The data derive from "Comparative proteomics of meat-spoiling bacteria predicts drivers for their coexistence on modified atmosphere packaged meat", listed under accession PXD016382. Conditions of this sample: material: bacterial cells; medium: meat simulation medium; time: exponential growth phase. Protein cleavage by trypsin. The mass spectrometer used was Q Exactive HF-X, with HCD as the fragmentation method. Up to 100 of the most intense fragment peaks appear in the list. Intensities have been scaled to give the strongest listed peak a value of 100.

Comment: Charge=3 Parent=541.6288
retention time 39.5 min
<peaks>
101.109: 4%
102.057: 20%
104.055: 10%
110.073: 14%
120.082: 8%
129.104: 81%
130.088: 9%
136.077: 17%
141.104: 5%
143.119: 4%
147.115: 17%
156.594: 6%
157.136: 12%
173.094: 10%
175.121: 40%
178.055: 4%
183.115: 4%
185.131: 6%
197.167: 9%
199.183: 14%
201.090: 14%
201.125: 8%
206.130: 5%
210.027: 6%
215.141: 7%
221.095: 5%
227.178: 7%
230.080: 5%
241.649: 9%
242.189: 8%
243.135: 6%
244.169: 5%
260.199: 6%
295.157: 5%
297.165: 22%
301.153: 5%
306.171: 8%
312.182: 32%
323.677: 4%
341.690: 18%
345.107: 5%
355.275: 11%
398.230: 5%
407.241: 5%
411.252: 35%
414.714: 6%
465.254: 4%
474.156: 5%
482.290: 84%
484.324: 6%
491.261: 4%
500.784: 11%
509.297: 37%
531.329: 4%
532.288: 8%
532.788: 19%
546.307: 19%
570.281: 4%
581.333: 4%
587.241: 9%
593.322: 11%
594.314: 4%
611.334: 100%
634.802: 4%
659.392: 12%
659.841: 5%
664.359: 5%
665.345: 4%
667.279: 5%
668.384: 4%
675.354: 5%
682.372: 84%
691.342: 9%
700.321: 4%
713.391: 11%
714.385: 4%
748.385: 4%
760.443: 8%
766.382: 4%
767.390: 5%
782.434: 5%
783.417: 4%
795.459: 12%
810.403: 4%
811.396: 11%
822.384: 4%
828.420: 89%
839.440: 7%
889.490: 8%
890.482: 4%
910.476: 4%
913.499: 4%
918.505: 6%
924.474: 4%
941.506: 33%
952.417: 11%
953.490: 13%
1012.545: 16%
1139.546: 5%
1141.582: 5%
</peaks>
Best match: KLLENDDLAEAVHR
How sure: 0.99
Could also be: n/a
PTMs: none | Elemental formula: C69H115N21O24 | Protein: Cell division initiation protein DivIVA (C122C_1886, A0A9Q3XTJ8) | Organism: Leuconostoc gasicomitatum | Observed mass: 1621.865 Da
Marked peaks: 175.121 -> y1; 312.182 -> y2; 156.594 -> y2++; 411.252 -> y3; 206.130 -> y3++; 482.290 -> y4; 241.649 -> y4++; 611.334 -> y5; 306.171 -> y5++; 682.372 -> y6; 341.690 -> y6++; 795.459 -> y7; 398.230 -> y7++; 570.281 -> y10++; 634.802 -> y11++; 691.342 -> y12++; 242.189 -> b2; 355.275 -> b3; 484.324 -> b4; 713.391 -> b6; 828.420 -> b7; 414.714 -> b7++; 941.506 -> b8; 1012.545 -> b9; 1141.582 -> b10; 295.157 -> y2-NH3; 593.322 -> y5-H2O; 297.165 -> y5-H2O++; 664.359 -> y6-H2O; 665.345 -> y6-NH3; 581.333 -> b5-NH3; 810.403 -> b7-H2O; 811.396 -> b7-NH3; 924.474 -> b8-NH3; 101.109 -> a1; 157.136 -> internal-LA-CO; 173.094 -> internal-AE-CO; 185.131 -> internal-LA; 199.183 -> internal-LL-CO; 201.090 -> internal-AE; 215.141 -> internal-LE-CO; 227.178 -> internal-LL; 230.080 -> internal-ND; 243.135 -> internal-LE; 345.107 -> internal-NDD; 474.156 -> internal-ENDD; 102.057 -> imm(E); 110.073 -> imm(H)